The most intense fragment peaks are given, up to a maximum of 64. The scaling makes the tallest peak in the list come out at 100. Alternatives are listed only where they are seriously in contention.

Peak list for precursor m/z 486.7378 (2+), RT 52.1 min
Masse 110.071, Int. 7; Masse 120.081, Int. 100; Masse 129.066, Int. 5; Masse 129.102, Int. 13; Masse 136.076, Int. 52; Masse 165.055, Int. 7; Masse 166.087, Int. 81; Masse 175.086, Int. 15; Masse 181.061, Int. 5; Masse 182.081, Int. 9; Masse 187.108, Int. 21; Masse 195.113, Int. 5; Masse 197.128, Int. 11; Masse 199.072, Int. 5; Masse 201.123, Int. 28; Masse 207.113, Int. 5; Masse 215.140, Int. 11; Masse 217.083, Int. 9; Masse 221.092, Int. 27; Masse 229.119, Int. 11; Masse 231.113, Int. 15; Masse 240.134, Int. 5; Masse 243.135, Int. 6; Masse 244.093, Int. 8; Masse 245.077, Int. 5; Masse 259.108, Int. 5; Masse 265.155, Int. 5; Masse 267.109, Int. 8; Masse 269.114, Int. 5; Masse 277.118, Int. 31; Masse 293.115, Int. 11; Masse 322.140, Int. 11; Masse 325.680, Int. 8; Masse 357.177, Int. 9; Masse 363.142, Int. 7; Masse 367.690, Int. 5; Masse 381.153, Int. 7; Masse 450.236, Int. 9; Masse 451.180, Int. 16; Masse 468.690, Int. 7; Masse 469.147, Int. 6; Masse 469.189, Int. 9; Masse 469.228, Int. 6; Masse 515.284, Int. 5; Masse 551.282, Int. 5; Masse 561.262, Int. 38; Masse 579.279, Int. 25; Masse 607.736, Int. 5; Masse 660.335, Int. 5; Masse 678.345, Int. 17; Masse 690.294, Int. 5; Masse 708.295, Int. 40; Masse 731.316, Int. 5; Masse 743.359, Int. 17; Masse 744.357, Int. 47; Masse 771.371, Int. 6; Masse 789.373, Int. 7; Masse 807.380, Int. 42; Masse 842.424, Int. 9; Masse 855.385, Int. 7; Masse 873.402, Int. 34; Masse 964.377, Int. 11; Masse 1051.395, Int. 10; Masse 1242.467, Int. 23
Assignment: VEKSAYEF (confidence 0.99)
Mods: none | Molecular formula: C45H65N9O15 | Matched intensity: 47% | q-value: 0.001 | From protein: Leukotriene A-4 hydrolase (LTA4H, P09960) | Organism: Homo sapiens | Order not shown by the fragments: K3-A5
Assignments: 120.081 immonium F, 166.087 y1, 136.076 immonium Y, 744.357 y6, 873.402 y7, 277.118 y2-H2O, 201.123 a2, 678.345 b6, 451.180 internal SAYE, 293.115 internal YE, 322.140 internal SAY, 229.119 b2, 450.236 internal KSAY, 855.385 y7-H2O, 789.373 b7-H2O, 660.335 b6-H2O, 515.284 b5

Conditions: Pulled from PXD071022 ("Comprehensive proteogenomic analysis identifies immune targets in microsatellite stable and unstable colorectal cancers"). The specimen is from Homo sapiens. Experimental condition: material: primary tumor tissue (large intestine); clinical group: colorectal adenocarcinoma; extract: HLA class I peptides (W6/32 immunoprecipitation). The workflow contained no protease digestion step. For these measurements the instrument was Orbitrap Ascend.